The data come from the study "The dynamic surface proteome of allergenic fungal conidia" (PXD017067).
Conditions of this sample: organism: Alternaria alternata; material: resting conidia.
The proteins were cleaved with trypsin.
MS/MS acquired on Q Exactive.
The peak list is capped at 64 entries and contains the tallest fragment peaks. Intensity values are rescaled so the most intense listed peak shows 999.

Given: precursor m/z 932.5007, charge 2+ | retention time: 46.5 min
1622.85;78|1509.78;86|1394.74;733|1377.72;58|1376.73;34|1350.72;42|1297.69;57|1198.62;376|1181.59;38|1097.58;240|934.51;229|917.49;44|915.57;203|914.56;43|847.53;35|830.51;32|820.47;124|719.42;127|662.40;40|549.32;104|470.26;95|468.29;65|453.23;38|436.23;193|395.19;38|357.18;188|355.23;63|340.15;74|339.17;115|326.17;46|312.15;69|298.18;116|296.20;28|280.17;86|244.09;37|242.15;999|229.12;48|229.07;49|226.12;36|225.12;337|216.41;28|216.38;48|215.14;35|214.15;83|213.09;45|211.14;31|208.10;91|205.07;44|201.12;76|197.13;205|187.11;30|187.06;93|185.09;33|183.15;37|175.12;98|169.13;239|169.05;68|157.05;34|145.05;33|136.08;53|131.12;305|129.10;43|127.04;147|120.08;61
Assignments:
- y1, 175.12
- y4, 436.23
- y5, 549.32
- y6, 662.40
- y7, 719.42
- y8, 820.47
- y9, 934.51
- y10, 1097.58
- y11, 1198.62
- y12, 1297.69
- y13, 1394.74
- y14, 1509.78
- y15, 1622.85
- b2, 242.15
- b3, 355.23
- b4, 470.26
- y9-NH3, 917.49
- y11-NH3, 1181.59
- y13-H2O, 1376.73
- y13-NH3, 1377.72
- b2-NH3, 225.12
- b4-NH3, 453.23
- a2, 214.15
- internal PV-CO, 169.13
- internal DP-CO, 185.09
- internal PV, 197.13
- internal VT, 201.12
- internal DP, 213.09
- internal LD, 229.12
- internal PVT-H2O, 280.17
- internal PVT, 298.18
- internal DPV, 312.15
- internal LDP, 326.17
- internal QLD, 357.18
- imm F, 120.08
- imm Y, 136.08
First choice: IQLDPVTYNTGLIGGFR (near certain, 99%)
Modified residues: none; Chemical formula: C85H134N22O25; Precursor error: -1.2 ppm; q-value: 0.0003; Precursor neutral mass: 1862.987 Da